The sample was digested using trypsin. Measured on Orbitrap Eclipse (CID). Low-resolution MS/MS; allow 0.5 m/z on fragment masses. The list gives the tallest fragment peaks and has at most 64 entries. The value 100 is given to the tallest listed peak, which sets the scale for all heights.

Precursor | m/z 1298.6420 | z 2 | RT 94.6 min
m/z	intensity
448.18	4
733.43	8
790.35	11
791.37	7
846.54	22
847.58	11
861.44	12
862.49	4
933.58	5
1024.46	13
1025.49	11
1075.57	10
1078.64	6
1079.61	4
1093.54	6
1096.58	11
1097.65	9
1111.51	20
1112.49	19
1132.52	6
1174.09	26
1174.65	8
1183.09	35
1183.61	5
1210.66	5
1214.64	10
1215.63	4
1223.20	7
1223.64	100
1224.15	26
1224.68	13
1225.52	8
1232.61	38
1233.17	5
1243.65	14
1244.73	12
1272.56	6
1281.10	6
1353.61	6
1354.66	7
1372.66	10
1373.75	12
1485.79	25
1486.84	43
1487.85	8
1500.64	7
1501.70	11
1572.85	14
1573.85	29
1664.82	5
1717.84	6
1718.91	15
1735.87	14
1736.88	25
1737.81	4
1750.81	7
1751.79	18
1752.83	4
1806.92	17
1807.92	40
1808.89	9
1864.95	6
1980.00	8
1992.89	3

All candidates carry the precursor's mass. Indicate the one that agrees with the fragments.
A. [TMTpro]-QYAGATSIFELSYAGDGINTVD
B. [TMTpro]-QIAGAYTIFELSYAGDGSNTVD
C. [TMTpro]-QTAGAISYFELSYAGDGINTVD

C, namely [TMTpro]-QTAGAISYFELSYAGDGINTVD. Counting the matched b and y ions gives 16 for A, 2 for B and 19 for C.

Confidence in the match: 0.99
Fragment assignments: 1485.79 (b11) | 846.54 (b6) | 1111.51 (y11) | 1806.92 (b14) | 1718.91 (b13-NH3) | 1735.87 (b13) | 1572.85 (b12) | 1243.65 (b9) | 1024.46 (y10) | 1244.73 (b9+i) | 861.44 (y9) | 790.35 (y8) | 1096.58 (b8) | 847.58 (b6+i) | 1025.49 (y10+i) | 1372.66 (b10) | 1097.65 (b8+i) | 733.43 (b5 or y7) | 1500.64 (y14) | 1354.66 (b10-H2O) | 1750.81 (y16) | 791.37 (y8+i) | 1353.61 (y13) | 1093.54 (y11-H2O) | 1717.84 (b13-H2O) | 1078.64 (b8-H2O) | 933.58 (b7) | 862.49 (y9+i) | 448.18 (y4)